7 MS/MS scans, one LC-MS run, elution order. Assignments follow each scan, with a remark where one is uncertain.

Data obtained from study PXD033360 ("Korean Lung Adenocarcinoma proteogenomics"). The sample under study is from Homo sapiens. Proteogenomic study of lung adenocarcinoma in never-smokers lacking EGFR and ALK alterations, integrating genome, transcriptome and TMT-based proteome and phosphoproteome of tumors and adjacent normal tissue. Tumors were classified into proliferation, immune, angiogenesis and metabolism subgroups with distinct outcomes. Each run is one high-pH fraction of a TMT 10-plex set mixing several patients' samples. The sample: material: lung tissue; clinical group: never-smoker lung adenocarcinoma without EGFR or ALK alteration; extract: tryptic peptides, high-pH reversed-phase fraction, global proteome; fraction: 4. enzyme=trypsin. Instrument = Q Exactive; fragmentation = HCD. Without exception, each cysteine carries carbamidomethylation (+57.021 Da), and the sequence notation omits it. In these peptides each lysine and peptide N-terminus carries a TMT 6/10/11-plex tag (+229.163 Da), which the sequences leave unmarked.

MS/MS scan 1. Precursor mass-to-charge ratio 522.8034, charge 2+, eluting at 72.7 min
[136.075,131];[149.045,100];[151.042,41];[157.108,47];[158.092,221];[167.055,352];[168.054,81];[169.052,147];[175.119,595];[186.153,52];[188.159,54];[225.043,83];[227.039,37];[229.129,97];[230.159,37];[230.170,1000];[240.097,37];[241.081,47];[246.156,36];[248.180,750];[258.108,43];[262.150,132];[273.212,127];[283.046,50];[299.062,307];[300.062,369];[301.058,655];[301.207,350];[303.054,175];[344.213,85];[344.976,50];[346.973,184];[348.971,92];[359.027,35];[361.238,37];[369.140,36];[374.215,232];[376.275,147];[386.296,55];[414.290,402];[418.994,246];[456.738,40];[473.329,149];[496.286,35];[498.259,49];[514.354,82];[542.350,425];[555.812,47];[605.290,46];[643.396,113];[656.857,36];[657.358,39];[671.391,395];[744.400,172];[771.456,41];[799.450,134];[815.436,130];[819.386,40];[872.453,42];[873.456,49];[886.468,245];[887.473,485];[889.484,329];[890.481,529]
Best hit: ALQEQAR - 0.99
Error: -0.4 ppm; Source protein: Nesprin-1 (SYNE1, Q8NF91); Protein's organism: Homo sapiens; Order not shown by the fragments: none
Peak assignments: 175.119 is y1, 246.156 is y2, 374.215 is y3, 744.400 is y6, 301.207 is b1, 414.290 is b2, 542.350 is b3, 671.391 is b4, 799.450 is b5, 157.108 is y1-H2O, 158.092 is y1-NH3, 229.129 is y2-NH3, 273.212 is a1, 386.296 is a2, 514.354 is a3, 643.396 is a4, 771.456 is a5, 230.170 is cleaved tag

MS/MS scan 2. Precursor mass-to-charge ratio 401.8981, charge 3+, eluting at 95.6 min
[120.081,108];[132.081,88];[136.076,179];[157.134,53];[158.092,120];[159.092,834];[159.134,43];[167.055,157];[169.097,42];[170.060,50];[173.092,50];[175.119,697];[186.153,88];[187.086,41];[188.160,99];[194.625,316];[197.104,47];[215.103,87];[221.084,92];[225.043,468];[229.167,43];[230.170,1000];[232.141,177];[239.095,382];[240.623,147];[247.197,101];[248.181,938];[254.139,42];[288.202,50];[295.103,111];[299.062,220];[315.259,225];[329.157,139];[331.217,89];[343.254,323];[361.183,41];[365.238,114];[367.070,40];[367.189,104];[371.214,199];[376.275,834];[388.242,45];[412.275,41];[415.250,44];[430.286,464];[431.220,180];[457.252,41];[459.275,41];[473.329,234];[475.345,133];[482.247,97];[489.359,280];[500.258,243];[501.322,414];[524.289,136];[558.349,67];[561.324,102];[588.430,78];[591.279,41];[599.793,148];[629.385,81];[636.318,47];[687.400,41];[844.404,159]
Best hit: ISAWEGRR - 0.99
Error: +0.1 ppm; Source protein: DENN domain-containing protein 2B (DENND2B, P78524); Protein's organism: Homo sapiens; Order not shown by the fragments: none
Peak assignments: 175.119 is y1, 331.217 is y2, 388.242 is y3, 194.625 is y3 2+, 431.220 is y7 2+, 343.254 is b1, 430.286 is b2, 501.322 is b3, 687.400 is b4, 158.092 is y1-NH3, 371.214 is y3-NH3, 500.258 is y4-NH3, 844.404 is y7-NH3, 412.275 is b2-H2O, 315.259 is a1, 473.329 is a3, 159.092 is imm W, 230.170 is cleaved tag

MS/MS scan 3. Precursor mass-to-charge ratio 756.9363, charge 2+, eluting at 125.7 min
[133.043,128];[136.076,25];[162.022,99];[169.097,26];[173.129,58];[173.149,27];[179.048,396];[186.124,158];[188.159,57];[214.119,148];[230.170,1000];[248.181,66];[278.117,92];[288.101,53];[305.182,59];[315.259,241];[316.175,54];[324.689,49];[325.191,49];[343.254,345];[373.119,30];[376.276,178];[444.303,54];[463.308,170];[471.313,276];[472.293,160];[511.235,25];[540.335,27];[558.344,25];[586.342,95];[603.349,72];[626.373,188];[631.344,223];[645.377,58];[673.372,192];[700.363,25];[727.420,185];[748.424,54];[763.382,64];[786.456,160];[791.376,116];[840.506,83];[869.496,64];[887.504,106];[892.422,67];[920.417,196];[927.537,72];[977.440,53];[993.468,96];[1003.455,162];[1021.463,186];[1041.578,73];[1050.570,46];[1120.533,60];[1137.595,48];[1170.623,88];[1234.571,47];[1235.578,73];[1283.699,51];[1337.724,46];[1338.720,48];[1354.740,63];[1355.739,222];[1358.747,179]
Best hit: IENSLTYSK - 0.99
Error: -1.4 ppm; Source protein: ELMO domain-containing protein 2 (ELMOD2, Q8IZ81); Protein's organism: Homo sapiens; Order not shown by the fragments: none
Peak assignments: 376.276 is y1, 463.308 is y2, 626.373 is y3, 727.420 is y4, 840.506 is y5, 927.537 is y6, 1041.578 is y7, 1170.623 is y8, 343.254 is b1, 472.293 is b2, 586.342 is b3, 673.372 is b4, 786.456 is b5, 887.504 is b6, 1050.570 is b7, 1137.595 is b8, 869.496 is b6-H2O, 315.259 is a1, 444.303 is a2, 558.344 is a3, 645.377 is a4, 748.424 is prec-NH3 2+, 136.076 is imm Y, 230.170 is cleaved tag

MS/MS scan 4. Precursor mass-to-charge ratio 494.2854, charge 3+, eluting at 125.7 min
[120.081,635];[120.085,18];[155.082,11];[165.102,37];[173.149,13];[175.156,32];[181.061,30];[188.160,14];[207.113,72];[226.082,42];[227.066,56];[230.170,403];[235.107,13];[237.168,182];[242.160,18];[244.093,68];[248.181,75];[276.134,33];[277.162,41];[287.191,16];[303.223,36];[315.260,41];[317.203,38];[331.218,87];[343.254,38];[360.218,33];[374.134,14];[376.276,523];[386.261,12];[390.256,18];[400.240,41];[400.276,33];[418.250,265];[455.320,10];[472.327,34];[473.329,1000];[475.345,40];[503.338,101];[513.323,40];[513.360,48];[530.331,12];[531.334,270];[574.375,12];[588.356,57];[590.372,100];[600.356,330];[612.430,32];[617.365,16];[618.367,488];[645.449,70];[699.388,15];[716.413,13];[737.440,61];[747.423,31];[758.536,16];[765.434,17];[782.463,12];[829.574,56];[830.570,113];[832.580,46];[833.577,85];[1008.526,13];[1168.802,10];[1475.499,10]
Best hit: TSLSFQDPK - 0.99
Error: +0.3 ppm; Source protein: Nestin (NES, P48681); Protein's organism: Homo sapiens; Order not shown by the fragments: none
Peak assignments: 376.276 is y1, 473.329 is y2, 237.168 is y2 2+, 588.356 is y3, 716.413 is y4, 331.218 is b1, 418.250 is b2, 531.334 is b3, 618.367 is b4, 765.434 is b5, 1008.526 is b7, 455.320 is y2-H2O, 699.388 is y4-NH3, 400.240 is b2-H2O, 513.323 is b3-H2O, 600.356 is b4-H2O, 747.423 is b5-H2O, 303.223 is a1, 390.256 is a2, 503.338 is a3, 590.372 is a4, 737.440 is a5, 207.113 is internal SF-CO, 235.107 is internal SF, 244.093 is internal QD, 276.134 is internal FQ, 120.081 is imm F, 230.170 is cleaved tag

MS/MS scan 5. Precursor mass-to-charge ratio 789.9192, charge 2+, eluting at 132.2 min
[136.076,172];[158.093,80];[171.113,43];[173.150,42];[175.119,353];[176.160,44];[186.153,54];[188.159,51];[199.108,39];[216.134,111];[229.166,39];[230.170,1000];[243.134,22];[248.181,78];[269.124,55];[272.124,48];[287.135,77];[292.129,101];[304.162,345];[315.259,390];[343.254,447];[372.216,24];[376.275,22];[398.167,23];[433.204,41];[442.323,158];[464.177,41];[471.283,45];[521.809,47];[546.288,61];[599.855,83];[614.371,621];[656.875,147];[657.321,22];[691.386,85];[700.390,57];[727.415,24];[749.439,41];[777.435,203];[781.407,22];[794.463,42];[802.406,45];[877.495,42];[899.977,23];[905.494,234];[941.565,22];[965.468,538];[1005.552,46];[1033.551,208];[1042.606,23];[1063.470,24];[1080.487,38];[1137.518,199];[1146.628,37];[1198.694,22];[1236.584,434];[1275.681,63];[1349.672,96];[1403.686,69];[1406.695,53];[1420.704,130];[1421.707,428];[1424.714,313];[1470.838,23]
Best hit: IVGDYQQLEER - 0.99
Error: -0.9 ppm; Source protein: Golgin subfamily B member 1 (GOLGB1, Q14789); Protein's organism: Homo sapiens; Order not shown by the fragments: none
Peak assignments: 175.119 is y1, 304.162 is y2, 433.204 is y3, 546.288 is y4, 802.406 is y6, 965.468 is y7, 1080.487 is y8, 1137.518 is y9, 1236.584 is y10, 343.254 is b1, 442.323 is b2, 614.371 is b4, 777.435 is b5, 905.494 is b6, 1033.551 is b7, 1146.628 is b8, 1275.681 is b9, 158.093 is y1-NH3, 287.135 is y2-NH3, 657.321 is y5-NH3, 1063.470 is y8-NH3, 315.259 is a1, 749.439 is a5, 877.495 is a6, 1005.552 is a7, 781.407 is prec-NH3 2+, 243.134 is internal LE, 272.124 is internal VGD, 292.129 is internal YQ, 464.177 is internal GDYQ, 136.076 is imm Y, 230.170 is cleaved tag

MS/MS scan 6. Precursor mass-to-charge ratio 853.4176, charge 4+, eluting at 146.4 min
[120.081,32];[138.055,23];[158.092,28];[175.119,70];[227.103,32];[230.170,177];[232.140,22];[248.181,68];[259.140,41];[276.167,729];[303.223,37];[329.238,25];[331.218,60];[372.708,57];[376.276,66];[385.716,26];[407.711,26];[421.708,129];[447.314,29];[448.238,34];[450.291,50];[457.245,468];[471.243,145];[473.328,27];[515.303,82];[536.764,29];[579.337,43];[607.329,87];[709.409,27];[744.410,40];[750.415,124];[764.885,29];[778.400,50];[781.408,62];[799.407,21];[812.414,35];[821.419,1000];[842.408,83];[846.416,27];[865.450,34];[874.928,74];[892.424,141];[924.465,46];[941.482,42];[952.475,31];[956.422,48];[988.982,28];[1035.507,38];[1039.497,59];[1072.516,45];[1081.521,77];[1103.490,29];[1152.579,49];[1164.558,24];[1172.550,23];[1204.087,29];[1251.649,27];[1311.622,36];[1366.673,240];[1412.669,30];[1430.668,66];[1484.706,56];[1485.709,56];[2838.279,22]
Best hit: VADEM(+15.99)DVMLGQEVGYSIRFEDCSSAK - 0.60 / VADEMDVM(+15.99)LGQEVGYSIRFEDCSSAK - 0.25
Same sequence; the site is what is uncertain.
Source protein: ATP-dependent RNA helicase DHX15 (DHX15, O43143); Protein's organism: Homo sapiens
Peak assignments for the leading candidate: 376.276 is y1, 447.314 is y2, 781.408 is y5, 1172.550 is y8, 764.885 is y11 2+, 846.416 is y12 2+, 874.928 is y13 2+, 924.465 is y14 2+, 988.982 is y15 2+, 1081.521 is y17 2+, 329.238 is b1, 515.303 is b3, 1311.622 is y9-NH3, 1072.516 is y17-H2O 2+, 842.408 is b6-CH4SO, 941.482 is b7-CH4SO, 120.081 is imm F, 230.170 is cleaved tag

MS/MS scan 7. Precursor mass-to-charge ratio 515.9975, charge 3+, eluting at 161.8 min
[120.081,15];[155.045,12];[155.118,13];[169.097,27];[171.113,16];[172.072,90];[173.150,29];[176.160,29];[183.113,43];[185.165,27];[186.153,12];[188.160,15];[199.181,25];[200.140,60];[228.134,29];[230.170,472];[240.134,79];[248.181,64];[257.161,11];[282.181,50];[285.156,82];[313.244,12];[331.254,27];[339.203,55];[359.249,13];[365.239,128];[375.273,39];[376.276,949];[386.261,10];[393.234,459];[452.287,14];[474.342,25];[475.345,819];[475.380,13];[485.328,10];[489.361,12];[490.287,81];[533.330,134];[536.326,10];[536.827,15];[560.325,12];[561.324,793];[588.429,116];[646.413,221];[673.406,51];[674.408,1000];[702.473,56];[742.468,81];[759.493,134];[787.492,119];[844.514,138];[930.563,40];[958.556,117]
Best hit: YPALIGNLVK - 0.99
Error: +0.7 ppm; Source protein: Large ribosomal subunit protein bL20m (MRPL20, Q9BYC9); Protein's organism: Homo sapiens; Order not shown by the fragments: none
Peak assignments: 376.276 is y1, 475.345 is y2, 588.429 is y3, 702.473 is y4, 759.493 is y5, 393.234 is b1, 490.287 is b2, 561.324 is b3, 674.408 is b4, 787.492 is b5, 844.514 is b6, 958.556 is b7, 359.249 is y1-NH3, 742.468 is y5-NH3, 365.239 is a1, 533.330 is a3, 646.413 is a4, 930.563 is a7, 169.097 is internal PA, 171.113 is internal IG, 172.072 is internal GN, 200.140 is internal NL-CO, 228.134 is internal NL, 282.181 is internal PAL, 285.156 is internal IGN, 452.287 is internal PALIG, 230.170 is cleaved tag